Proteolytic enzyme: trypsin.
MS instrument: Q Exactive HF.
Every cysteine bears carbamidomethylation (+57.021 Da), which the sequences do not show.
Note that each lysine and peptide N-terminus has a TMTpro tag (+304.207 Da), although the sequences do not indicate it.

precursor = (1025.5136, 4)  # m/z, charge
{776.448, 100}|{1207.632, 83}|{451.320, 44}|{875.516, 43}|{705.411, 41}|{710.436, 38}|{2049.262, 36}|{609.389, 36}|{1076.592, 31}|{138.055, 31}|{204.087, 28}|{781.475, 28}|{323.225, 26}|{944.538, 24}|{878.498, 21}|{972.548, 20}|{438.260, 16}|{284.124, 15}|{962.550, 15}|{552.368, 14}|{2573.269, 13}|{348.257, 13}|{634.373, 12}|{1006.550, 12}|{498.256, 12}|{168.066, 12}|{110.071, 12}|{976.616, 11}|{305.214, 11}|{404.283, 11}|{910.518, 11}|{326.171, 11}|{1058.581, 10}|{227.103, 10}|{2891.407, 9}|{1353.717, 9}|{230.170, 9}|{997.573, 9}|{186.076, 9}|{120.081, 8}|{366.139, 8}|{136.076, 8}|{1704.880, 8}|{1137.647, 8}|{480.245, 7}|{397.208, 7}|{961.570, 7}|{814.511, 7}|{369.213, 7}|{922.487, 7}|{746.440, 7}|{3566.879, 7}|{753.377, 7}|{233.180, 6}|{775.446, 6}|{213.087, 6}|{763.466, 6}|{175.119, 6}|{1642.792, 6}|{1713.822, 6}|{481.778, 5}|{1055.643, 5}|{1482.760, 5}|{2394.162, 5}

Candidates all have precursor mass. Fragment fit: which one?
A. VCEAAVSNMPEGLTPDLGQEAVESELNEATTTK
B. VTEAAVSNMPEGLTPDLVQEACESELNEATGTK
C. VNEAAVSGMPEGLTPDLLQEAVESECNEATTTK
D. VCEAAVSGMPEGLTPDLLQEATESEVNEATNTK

The answer is B. Matched ions (b and y): 5 for A, 20 for B, 3 for C and 3 for D.

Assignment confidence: confident
What each peak is:
b5: 776.45
b9: 1207.63
y1: 451.32
b6: 875.52
b4: 705.41
y4: 710.44
y3: 609.39
b8: 1076.59
y5: 781.48
b7-18: 944.54
internal PEG: 284.12
b7: 962.55
y2: 552.37
b3: 634.37
y7-18: 1006.55
internal PEGLT: 498.26
intact tag: 305.21
b1: 404.28
y6: 910.52
internal PDL: 326.17
b8-18: 1058.58
internal PE: 227.10
y10: 1353.72
b14: 1704.88
y8: 1137.65
internal PEGL: 397.21
internal GLTP: 369.21
internal PD: 213.09
y5-18: 763.47
y12: 1642.79
y13: 1713.82
y11: 1482.76